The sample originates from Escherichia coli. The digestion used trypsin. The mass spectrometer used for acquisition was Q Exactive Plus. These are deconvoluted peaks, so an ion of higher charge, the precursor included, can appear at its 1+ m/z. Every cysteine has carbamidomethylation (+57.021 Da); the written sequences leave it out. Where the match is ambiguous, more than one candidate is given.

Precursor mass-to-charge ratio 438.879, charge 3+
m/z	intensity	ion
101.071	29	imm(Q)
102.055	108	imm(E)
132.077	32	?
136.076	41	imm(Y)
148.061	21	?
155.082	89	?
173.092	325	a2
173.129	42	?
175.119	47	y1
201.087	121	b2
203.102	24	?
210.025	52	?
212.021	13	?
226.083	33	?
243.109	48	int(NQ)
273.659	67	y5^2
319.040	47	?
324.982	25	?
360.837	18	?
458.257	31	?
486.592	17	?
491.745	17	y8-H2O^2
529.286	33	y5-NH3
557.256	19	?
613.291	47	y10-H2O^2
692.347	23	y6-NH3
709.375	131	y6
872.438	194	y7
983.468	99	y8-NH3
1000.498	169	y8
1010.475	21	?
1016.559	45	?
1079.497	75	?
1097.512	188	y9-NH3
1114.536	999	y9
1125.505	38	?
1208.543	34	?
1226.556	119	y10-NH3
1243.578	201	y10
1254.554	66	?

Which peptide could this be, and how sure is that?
{"AENQYYGTGRR": 0.99}